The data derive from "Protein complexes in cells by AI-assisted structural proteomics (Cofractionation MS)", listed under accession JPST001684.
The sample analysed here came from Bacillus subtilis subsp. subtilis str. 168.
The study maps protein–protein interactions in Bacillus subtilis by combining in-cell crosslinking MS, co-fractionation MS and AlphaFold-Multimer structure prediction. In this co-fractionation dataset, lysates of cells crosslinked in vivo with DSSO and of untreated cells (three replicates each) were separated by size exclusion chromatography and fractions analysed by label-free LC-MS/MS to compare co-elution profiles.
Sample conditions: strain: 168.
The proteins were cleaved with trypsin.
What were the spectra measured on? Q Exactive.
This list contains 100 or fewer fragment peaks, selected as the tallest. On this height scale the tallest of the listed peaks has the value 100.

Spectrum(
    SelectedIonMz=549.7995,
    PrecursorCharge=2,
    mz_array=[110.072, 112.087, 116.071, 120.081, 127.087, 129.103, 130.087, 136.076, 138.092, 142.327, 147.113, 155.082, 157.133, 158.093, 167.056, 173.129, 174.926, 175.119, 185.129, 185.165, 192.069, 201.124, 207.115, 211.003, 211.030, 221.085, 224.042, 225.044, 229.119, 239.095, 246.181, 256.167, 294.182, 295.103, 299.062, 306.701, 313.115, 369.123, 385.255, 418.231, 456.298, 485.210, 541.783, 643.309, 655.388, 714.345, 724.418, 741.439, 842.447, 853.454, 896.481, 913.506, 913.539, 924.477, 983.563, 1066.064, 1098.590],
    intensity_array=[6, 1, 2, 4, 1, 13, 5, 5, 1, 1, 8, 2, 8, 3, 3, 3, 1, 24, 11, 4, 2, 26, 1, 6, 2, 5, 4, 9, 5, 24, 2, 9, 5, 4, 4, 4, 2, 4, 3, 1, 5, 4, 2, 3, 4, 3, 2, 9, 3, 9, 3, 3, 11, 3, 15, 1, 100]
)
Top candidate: DIEERAPLR
Reliability: almost certain
Modified residues: none | Chemical formula: C46H79N15O16 | Monoisotopic mass: 1097.5829 Da | Bonds covered: 7 of 8 | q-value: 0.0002 | Source protein: Enoyl-[acyl-carrier-protein] reductase [NADH] FabI (fabI, P54616) | Organism: Bacillus subtilis | Neutral mass: 1097.584 Da
What each peak is:
y1: 175.119
y3: 385.255
y4: 456.298
y5++: 306.701
y6: 741.439
y8: 983.563
b2: 229.119
b5: 643.309
b6: 714.345
b8: 924.477
y1-NH3: 158.093
y6-NH3: 724.418
y7-NH3: 853.454
a2: 201.124
a8: 896.481
precursor: 1098.590
immonium R-NH3: 112.087